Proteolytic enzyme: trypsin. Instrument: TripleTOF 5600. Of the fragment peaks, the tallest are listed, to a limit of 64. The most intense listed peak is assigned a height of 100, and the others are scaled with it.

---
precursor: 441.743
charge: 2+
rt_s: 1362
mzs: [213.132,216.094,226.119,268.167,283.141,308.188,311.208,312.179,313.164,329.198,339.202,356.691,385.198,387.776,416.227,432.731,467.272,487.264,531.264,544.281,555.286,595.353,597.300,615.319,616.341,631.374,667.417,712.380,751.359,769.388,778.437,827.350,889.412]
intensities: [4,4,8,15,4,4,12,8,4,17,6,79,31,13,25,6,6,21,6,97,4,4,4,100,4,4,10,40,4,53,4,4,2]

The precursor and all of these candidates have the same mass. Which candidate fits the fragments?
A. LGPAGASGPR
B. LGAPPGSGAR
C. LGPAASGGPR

Option A. How many b and y ions match? 11 for A, 6 for B and 9 for C.

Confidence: 99%
What each peak is:
- y3, 329.20
- y4, 416.23
- y5, 487.26
- y6, 544.28
- y7, 615.32
- y8, 712.38
- y8^2, 356.69
- y9, 769.39
- y9^2, 385.20
- b3, 268.17
- b4, 339.20
- y7-H2O, 597.30
- a4, 311.21
- p-H2O^2, 432.73
- internal GPA, 226.12
- internal GPAG, 283.14